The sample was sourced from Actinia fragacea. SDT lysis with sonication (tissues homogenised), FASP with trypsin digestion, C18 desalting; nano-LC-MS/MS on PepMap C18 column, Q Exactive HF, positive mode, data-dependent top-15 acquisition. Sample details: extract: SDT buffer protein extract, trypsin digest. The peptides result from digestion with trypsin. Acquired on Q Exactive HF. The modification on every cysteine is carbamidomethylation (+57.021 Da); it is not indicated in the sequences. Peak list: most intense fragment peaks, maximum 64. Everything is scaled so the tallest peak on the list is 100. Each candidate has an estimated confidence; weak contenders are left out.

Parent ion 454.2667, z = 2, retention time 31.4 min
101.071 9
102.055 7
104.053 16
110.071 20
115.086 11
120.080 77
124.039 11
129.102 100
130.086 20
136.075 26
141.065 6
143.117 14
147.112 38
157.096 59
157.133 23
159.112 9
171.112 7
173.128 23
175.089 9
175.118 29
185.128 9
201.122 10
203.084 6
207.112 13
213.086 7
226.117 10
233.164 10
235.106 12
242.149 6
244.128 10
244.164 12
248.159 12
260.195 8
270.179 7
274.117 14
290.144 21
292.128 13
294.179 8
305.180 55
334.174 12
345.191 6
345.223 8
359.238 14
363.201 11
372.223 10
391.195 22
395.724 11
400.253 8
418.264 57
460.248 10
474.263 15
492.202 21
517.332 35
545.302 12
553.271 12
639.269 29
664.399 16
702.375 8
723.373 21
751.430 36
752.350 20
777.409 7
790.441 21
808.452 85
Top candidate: VGSFVIGTK (0.99)
PTMs: none | Precursor mass error: +1.5 ppm | Matched intensity: 62% | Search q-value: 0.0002 | Protein: Uncharacterized protein LOC116288363 (LOC116288363, A0A6P8H3P5) | Position in protein: 316-324 | Measured neutral mass: 906.519 Da | Residues the ladder does not order: none
Interpreted peaks:
ion	m/z
immonium F	120.080
a2	129.102
y1-17	130.086
int(IG-28)	143.117
y1	147.112
b2	157.096
int(IG)	171.112
y4-17^2	201.122
int(SF-28)	207.112
b3-18	226.117
int(SF)	235.106
b3	244.128
y2	248.159
int(VIG)	270.179
int(GSF-18)	274.117
int(GSF)	292.128
y3	305.180
int(SFV)	334.174
a4	363.201
b4	391.195
y8-18^2	395.724
y4-18	400.253
y4	418.264
y5	517.332
y6	664.399
y7	751.430
y8-18	790.441
y8	808.452